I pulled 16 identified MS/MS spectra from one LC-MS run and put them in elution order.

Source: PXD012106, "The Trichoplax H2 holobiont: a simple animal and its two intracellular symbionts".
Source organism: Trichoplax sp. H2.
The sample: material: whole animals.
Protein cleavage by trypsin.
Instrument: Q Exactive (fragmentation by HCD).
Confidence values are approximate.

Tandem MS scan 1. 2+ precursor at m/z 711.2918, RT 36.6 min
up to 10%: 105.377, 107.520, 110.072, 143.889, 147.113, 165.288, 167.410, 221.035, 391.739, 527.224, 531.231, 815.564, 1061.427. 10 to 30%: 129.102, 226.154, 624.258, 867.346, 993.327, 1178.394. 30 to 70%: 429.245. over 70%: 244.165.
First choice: SSADGHYC[+57.0215]DANPK
P(correct): 0.90
Molecular formula: C57H84N18O23S
Calculated monoisotopic mass: 1420.5677 Da
Precursor mass error: +0.9 ppm
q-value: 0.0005
Annotated peaks: 244.17 -> y2; 429.25 -> y4; 993.33 -> b9; 226.15 -> y2-H2O; 129.10 -> y1-H2O; 1178.39 -> b11; 624.26 -> y11²⁺; 1061.43 -> y9; 531.23 -> y9²⁺; 110.07 -> H immonium; 147.11 -> y1

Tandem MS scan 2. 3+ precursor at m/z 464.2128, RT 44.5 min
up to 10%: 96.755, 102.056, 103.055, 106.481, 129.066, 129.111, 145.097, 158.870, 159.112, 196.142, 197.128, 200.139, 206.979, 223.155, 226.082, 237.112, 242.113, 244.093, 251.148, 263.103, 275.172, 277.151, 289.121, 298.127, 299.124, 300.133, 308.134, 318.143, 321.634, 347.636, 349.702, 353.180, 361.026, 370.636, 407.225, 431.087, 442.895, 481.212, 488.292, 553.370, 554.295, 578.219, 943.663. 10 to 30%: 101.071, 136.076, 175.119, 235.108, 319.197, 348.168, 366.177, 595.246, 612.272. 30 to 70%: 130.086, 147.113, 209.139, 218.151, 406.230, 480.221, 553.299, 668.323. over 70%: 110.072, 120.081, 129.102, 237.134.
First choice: HVENDQDFSTAK
P(correct): 0.99
Molecular formula: C58H87N17O23
Calculated monoisotopic mass: 1389.6161 Da
Precursor mass error: +0.4 ppm
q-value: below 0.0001
Annotated peaks: 237.13 -> b2; 120.08 -> F immonium; 129.10 -> y1-H2O; 110.07 -> H immonium; 209.14 -> a2; 147.11 -> y1; 668.32 -> y6; 553.30 -> y5; 480.22 -> b4; 406.23 -> y4; 130.09 -> y1-NH3; 218.15 -> y2; 101.07 -> Q immonium; 366.18 -> b3; 595.25 -> b5; 319.20 -> y3; 348.17 -> b3-H2O; 235.11 -> int(FS); 244.09 -> int(EN); 298.13 -> b5²⁺; 578.22 -> b5-NH3; 200.14 -> y2-H2O; 277.15 -> y5²⁺; 263.10 -> int(DF); 102.06 -> E immonium; 289.12 -> b5-H2O²⁺; 226.08 -> int(EN-H2O)

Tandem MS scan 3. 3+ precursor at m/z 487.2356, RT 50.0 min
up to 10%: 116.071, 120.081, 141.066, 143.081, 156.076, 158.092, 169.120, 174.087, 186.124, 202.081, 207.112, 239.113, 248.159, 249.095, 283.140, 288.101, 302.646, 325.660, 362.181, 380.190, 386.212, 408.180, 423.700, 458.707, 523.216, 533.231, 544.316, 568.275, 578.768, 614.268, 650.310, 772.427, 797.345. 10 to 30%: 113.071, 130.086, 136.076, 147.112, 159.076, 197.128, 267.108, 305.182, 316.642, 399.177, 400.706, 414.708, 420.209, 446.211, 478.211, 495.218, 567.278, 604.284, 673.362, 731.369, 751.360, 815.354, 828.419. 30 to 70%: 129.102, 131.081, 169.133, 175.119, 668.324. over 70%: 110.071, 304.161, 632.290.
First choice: HELDHPVVNDER
P(correct): 0.99
Molecular formula: C61H94N20O22
Calculated monoisotopic mass: 1458.6852 Da
Precursor mass error: -0.1 ppm
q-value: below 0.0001
Annotated peaks: 110.07 -> H immonium; 304.16 -> y2; 169.13 -> int(PV-CO); 175.12 -> y1; 495.22 -> b4; 197.13 -> int(PV); 267.11 -> b2; 828.42 -> y7; 316.64 -> b5²⁺; 731.37 -> y6; 533.23 -> y4; 578.77 -> b10²⁺; 614.27 -> b5-H2O; 380.19 -> b3; 249.10 -> b2-H2O; 239.11 -> a2; 158.09 -> y1-NH3; 362.18 -> b3-H2O
Likely also present: GTM[+15.9949]TFDGTK (2+), giving 147.11 -> y1; 159.08 -> b2; 248.16 -> y2; 305.18 -> y3; 420.21 -> y4; 567.28 -> y5; 668.32 -> y6; 815.35 -> y7

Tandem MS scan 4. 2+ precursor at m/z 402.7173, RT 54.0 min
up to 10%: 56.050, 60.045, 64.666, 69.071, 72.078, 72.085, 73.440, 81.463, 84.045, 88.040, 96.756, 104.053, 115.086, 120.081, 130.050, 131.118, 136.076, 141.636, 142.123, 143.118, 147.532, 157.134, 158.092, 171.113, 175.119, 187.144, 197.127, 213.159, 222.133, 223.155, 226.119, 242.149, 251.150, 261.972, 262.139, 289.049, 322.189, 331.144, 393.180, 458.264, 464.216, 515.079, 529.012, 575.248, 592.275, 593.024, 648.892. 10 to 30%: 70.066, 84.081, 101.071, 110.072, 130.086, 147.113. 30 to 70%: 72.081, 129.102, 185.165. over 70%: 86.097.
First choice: VLQAMDK
P(correct): 0.99
Molecular formula: C34H61N9O11S
Calculated monoisotopic mass: 803.4211 Da
Precursor mass error: -1.3 ppm
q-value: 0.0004
Annotated peaks: 86.10 -> L/I immonium; 72.08 -> V immonium; 185.17 -> a2; 129.10 -> y1-H2O; 84.08 -> K-NH3 immonium; 147.11 -> y1; 130.09 -> y1-NH3; 101.07 -> Q immonium; 262.14 -> y2; 213.16 -> b2; 464.22 -> y4; 84.05 -> Q-NH3 immonium; 242.15 -> int(LQ); 393.18 -> y3; 592.28 -> y5; 104.05 -> M immonium; 575.25 -> y5-NH3; 331.14 -> int(QAM); 88.04 -> D immonium

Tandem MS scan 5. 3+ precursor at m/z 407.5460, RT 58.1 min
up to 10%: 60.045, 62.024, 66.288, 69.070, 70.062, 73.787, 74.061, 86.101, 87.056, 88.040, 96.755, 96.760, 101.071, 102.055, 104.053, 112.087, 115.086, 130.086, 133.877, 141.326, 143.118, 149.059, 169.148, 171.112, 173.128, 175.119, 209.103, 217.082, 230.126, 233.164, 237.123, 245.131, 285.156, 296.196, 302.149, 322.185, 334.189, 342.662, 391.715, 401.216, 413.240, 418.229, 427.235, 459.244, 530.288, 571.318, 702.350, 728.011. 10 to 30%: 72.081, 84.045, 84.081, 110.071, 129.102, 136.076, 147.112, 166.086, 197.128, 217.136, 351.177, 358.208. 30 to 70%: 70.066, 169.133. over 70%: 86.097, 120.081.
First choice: KKQYPHAMAF
P(correct): 0.90
Molecular formula: C57H85N15O13S
Calculated monoisotopic mass: 1219.6172 Da
Precursor mass error: -0.8 ppm
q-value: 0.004
Annotated peaks: 120.08 -> F immonium; 70.07 -> P immonium; 84.08 -> K-NH3 immonium; 129.10 -> b2²⁺; 166.09 -> y1; 136.08 -> Y immonium; 110.07 -> H immonium; 84.05 -> Q-NH3 immonium; 418.23 -> b7-H2O²⁺; 101.07 -> Q immonium; 427.24 -> b7²⁺; 104.05 -> M immonium; 237.12 -> y2; 391.72 -> b6²⁺

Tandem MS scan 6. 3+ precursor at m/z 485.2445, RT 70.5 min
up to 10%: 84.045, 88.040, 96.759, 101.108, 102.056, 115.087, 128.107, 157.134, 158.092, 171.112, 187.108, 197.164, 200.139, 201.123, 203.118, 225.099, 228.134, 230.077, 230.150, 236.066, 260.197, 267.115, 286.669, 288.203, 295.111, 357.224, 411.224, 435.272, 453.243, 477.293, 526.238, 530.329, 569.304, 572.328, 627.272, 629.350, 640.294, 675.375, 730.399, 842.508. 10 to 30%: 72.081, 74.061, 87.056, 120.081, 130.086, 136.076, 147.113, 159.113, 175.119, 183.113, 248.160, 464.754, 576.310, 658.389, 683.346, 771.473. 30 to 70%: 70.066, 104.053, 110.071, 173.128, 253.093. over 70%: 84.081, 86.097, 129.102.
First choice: DHSVSPTTGHFIR
P(correct): 0.99
Molecular formula: C63H96N20O20
Calculated monoisotopic mass: 1452.7110 Da
Precursor mass error: +0.5 ppm
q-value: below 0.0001
Annotated peaks: 86.10 -> L/I immonium; 70.07 -> P immonium; 110.07 -> H immonium; 253.09 -> b2; 175.12 -> y1; 74.06 -> T immonium; 72.08 -> V immonium; 464.75 -> y8²⁺; 120.08 -> F immonium; 435.27 -> y3; 225.10 -> a2; 88.04 -> a1; 629.35 -> y5; 286.67 -> y4²⁺; 730.40 -> y6; 572.33 -> y4; 158.09 -> y1-NH3; 288.20 -> y2
Likely also present: KAIQILER (2+), giving 200.14 -> b2; 530.33 -> y4; 658.39 -> y5; 771.47 -> y6; 842.51 -> y7

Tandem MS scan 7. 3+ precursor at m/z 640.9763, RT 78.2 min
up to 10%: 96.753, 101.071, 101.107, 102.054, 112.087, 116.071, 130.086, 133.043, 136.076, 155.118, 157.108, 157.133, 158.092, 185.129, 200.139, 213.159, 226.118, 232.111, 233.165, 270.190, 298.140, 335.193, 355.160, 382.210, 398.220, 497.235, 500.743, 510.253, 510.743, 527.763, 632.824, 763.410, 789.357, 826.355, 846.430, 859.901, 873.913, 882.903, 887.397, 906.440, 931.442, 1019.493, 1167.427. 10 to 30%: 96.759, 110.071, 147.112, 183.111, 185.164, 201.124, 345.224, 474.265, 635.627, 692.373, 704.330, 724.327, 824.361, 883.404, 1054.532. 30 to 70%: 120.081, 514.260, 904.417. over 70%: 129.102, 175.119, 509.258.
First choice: RLEDFQDASNRDEAVR
P(correct): 0.99
Molecular formula: C78H125N27O30
Calculated monoisotopic mass: 1919.9086 Da
Precursor mass error: -0.8 ppm
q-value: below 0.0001
Annotated peaks: 509.26 -> y9²⁺; 175.12 -> y1; 904.42 -> b7; 514.26 -> b4; 120.08 -> F immonium; 704.33 -> y12²⁺; 883.40 -> y15²⁺ isotope; 474.27 -> y4; 824.36 -> b14²⁺; 724.33 -> b12²⁺; 345.22 -> y3; 882.90 -> y15²⁺; 101.07 -> Q immonium; 158.09 -> y1-NH3; 157.11 -> y1-H2O; 887.40 -> b7-NH3; 102.05 -> E immonium; 873.91 -> b15²⁺; 500.74 -> y9-NH3²⁺; 826.36 -> y14²⁺; 497.24 -> b4-NH3; 270.19 -> b2; 112.09 -> R-NH3 immonium; 382.21 -> b3-NH3

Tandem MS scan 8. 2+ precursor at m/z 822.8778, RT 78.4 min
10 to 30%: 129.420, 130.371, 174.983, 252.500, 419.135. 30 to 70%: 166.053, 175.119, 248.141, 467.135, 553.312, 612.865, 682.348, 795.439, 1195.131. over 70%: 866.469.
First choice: EEQDNYAIESYKR
P(correct): 0.90
Molecular formula: C70H105N19O27
Calculated monoisotopic mass: 1643.7427 Da
Precursor mass error: -1.0 ppm
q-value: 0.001
Annotated peaks: 866.47 -> y7; 175.12 -> y1; 795.44 -> y6; 682.35 -> y5; 553.31 -> y4

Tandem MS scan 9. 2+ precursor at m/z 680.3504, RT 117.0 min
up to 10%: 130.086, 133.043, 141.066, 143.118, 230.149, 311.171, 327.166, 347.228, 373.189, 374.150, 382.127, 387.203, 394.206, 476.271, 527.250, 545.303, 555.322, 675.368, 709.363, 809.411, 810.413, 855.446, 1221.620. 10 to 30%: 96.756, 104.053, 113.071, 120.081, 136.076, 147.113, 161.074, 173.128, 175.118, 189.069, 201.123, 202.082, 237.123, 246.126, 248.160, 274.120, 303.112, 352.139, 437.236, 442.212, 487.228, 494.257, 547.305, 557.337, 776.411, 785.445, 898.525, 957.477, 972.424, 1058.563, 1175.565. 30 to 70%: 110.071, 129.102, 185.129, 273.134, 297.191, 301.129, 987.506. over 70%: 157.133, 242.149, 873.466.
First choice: ALGMNPTQAEVTK
P(correct): 0.99
Molecular formula: C57H98N16O20S
Calculated monoisotopic mass: 1358.6864 Da
Precursor mass error: -0.1 ppm
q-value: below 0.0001
Annotated peaks: 873.47 -> y8; 157.13 -> a2; 242.15 -> b3; 987.51 -> y9; 185.13 -> b2; 129.10 -> y1-H2O; 1175.57 -> y11; 437.24 -> y8²⁺; 147.11 -> y1; 248.16 -> y2; 547.31 -> y5; 161.07 -> int(GM-CO); 201.12 -> int(VT); 487.23 -> b5; 303.11 -> int(GMN); 776.41 -> y7; 494.26 -> y9²⁺; 104.05 -> M immonium; 173.13 -> int(VT-CO); 189.07 -> int(GM); 327.17 -> int(PTQ); 130.09 -> y1-NH3; 347.23 -> y3; 373.19 -> b4; 855.45 -> y8-H2O; 675.37 -> y6; 230.15 -> y2-H2O; 476.27 -> y4

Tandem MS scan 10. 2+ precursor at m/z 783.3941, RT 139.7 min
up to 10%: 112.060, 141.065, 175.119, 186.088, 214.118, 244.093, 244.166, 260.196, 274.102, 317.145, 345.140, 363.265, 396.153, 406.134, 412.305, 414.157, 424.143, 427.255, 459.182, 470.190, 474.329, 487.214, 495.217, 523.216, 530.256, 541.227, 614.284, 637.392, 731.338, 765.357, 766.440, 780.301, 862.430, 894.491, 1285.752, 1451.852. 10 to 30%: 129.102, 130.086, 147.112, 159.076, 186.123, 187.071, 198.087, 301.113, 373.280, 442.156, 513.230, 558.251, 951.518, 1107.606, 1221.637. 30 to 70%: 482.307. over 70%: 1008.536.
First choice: ASGENVGGQEYTLIK
P(correct): 0.99
Molecular formula: C67H108N18O25
Calculated monoisotopic mass: 1564.7733 Da
Precursor mass error: +0.2 ppm
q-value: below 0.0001
Annotated peaks: 1008.54 -> y9; 1107.61 -> y10; 147.11 -> y1; 1221.64 -> y11; 129.10 -> y1-H2O; 442.16 -> b5-NH3; 198.09 -> b3-H2O; 187.07 -> int(GE); 159.08 -> b2; 301.11 -> int(GEN); 951.52 -> y8; 130.09 -> y1-NH3; 558.25 -> b6; 186.12 -> int(NV-CO); 373.28 -> y3; 260.20 -> y2; 345.14 -> b4; 141.07 -> b2-H2O; 474.33 -> y4; 274.10 -> int(SGE); 541.23 -> b6-NH3; 766.44 -> y6; 459.18 -> b5; 637.39 -> y5; 244.09 -> int(EN); 317.15 -> a4; 894.49 -> y7; 530.26 -> a6; 186.09 -> int(GQ); 214.12 -> int(NV)

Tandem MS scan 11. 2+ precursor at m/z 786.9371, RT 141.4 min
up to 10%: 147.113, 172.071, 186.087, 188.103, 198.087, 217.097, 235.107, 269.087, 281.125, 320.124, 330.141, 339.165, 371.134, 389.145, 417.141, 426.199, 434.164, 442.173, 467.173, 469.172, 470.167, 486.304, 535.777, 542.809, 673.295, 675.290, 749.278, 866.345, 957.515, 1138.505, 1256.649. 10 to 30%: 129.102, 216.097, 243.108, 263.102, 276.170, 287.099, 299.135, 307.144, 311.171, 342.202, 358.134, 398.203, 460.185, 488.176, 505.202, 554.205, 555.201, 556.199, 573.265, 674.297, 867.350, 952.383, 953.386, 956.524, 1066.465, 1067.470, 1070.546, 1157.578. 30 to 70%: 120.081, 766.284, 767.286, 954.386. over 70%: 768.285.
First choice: LDIFKPNQQTLQK
P(correct): 0.90
Molecular formula: C71H117N19O21
Calculated monoisotopic mass: 1571.8671 Da
Precursor mass error: -4.8 ppm
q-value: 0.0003
Annotated peaks: 120.08 -> F immonium; 956.52 -> b8; 129.10 -> y1-H2O; 342.20 -> b3; 147.11 -> y1; 542.81 -> y9²⁺

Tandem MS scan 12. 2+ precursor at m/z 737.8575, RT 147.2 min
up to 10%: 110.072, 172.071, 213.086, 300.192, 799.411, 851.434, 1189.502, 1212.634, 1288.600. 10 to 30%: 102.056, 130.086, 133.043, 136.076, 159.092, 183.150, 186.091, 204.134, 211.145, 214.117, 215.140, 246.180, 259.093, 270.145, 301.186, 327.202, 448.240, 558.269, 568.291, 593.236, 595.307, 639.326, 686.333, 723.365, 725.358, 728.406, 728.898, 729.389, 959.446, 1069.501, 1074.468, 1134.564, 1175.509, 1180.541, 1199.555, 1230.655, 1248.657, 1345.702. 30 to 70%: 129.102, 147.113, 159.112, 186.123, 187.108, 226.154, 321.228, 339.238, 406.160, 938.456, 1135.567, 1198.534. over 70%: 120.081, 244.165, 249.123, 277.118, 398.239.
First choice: SVITDC[+57.0215]LQC[+57.0215]PPGK
P(correct): 0.99
Molecular formula: C61H103N17O21S2
Calculated monoisotopic mass: 1473.6956 Da
Precursor mass error: +3.3 ppm
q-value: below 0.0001
Annotated peaks: 398.24 -> y4; 129.10 -> y1-H2O; 187.11 -> b2; 147.11 -> y1; 186.12 -> y2-H2O; 159.11 -> a2; 558.27 -> y5; 1175.51 -> y10; 1074.47 -> y9; 130.09 -> y1-NH3; 204.13 -> y2; 301.19 -> y3; 133.04 -> C(cam) immonium; 686.33 -> y6; 959.45 -> y8; 1288.60 -> y11; 799.41 -> y7; 300.19 -> b3

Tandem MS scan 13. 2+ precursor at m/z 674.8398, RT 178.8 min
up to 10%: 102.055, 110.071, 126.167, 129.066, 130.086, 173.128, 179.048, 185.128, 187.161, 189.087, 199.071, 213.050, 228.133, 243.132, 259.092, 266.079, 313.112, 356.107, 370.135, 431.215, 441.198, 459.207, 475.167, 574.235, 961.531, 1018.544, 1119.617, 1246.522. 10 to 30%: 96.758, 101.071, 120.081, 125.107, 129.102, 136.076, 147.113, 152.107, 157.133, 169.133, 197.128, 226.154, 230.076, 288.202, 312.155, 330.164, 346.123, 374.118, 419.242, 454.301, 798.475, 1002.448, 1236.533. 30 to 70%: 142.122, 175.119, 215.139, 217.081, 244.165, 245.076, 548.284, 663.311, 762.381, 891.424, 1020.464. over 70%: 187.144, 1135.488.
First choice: DNTGYGSSIPIPK
P(correct): 0.90
Molecular formula: C59H93N15O21
Calculated monoisotopic mass: 1347.6670 Da
Precursor mass error: -1.5 ppm
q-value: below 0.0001
Annotated peaks: 244.17 -> y2; 454.30 -> y4; 136.08 -> Y immonium; 798.48 -> y8; 129.10 -> y1-H2O; 226.15 -> y2-H2O; 147.11 -> y1; 230.08 -> b2; 213.05 -> b2-NH3; 130.09 -> y1-NH3; 370.14 -> b4-H2O; 1018.54 -> y10; 961.53 -> y9; 313.11 -> b3-H2O

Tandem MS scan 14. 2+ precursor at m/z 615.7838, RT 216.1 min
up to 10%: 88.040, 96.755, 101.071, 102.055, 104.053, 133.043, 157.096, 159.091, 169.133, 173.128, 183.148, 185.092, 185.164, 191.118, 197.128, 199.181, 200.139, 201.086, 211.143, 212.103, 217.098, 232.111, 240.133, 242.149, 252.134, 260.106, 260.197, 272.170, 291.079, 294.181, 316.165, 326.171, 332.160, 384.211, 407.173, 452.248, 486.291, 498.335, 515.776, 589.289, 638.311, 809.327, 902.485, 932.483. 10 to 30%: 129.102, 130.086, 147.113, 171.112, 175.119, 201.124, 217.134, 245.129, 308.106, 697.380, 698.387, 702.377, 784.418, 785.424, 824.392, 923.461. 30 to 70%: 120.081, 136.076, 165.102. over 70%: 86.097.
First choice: FC[+57.0215]VWGESAFK
P(correct): 0.99
Molecular formula: C58H79N13O15S
Calculated monoisotopic mass: 1229.5539 Da
Precursor mass error: -0.7 ppm
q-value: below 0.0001
Annotated peaks: 120.08 -> F immonium; 308.11 -> b2; 147.11 -> y1; 129.10 -> y1-H2O; 824.39 -> y7; 923.46 -> y8; 130.09 -> y1-NH3; 102.06 -> E immonium; 638.31 -> y6; 159.09 -> W immonium; 294.18 -> y2; 133.04 -> C(cam) immonium; 452.25 -> y4; 407.17 -> b3

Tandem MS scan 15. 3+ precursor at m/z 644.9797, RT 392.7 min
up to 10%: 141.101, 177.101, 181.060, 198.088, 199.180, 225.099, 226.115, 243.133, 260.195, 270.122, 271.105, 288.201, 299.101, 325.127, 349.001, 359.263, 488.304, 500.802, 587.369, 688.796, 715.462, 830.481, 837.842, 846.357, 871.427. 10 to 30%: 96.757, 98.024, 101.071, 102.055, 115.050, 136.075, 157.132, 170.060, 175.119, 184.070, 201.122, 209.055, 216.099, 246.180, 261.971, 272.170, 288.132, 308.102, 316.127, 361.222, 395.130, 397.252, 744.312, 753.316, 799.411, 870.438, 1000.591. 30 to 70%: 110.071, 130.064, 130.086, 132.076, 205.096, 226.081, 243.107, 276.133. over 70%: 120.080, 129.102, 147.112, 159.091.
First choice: FGAIWTGDNTASWEHLK
P(correct): 0.90
Molecular formula: C89H125N23O26
Calculated monoisotopic mass: 1931.9166 Da
Precursor mass error: +0.3 ppm
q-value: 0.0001
Annotated peaks: 120.08 -> F immonium; 129.10 -> y1-H2O; 159.09 -> W immonium; 147.11 -> y1; 205.10 -> b2; 276.13 -> b3; 130.09 -> y1-NH3; 110.07 -> H immonium; 799.41 -> y6; 102.06 -> E immonium; 870.44 -> y7; 397.25 -> y3; 260.20 -> y2; 177.10 -> a2

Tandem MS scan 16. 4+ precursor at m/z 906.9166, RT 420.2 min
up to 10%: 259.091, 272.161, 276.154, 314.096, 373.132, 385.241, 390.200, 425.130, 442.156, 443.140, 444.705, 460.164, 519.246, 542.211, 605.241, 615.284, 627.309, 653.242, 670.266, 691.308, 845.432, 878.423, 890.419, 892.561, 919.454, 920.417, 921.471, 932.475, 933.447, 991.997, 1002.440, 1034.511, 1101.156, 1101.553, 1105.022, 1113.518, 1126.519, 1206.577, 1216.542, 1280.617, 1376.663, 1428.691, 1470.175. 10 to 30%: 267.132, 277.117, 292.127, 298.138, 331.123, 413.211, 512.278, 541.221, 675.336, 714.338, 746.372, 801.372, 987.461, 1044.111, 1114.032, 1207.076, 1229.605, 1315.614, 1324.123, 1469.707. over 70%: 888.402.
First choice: EVSNEEYQSFWDELNHQIFELVSSSDVHEK
P(correct): 0.90
Molecular formula: C160H230N40O57
Calculated monoisotopic mass: 3623.6329 Da
Precursor mass error: +1.2 ppm
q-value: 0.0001
Annotated peaks: 888.40 -> y8; 801.37 -> y7; 987.46 -> y9; 413.21 -> y3; 541.22 -> b5-H2O; 714.34 -> y6; 277.12 -> int(FE); 512.28 -> y4; 1207.08 -> y20²⁺ isotope; 292.13 -> int(YQ); 298.14 -> b3-H2O; 1229.61 -> y11; 331.12 -> int(SNE); 390.20 -> int(IFE); 1206.58 -> y20²⁺; 1376.66 -> y12; 373.13 -> int(NEE); 444.71 -> y8²⁺; 259.09 -> int(EE); 627.31 -> y5; 1113.52 -> y19²⁺; 460.16 -> int(SNEE); 542.21 -> b5-NH3; 276.15 -> y2; 1105.02 -> y19-NH3²⁺; 670.27 -> b6-H2O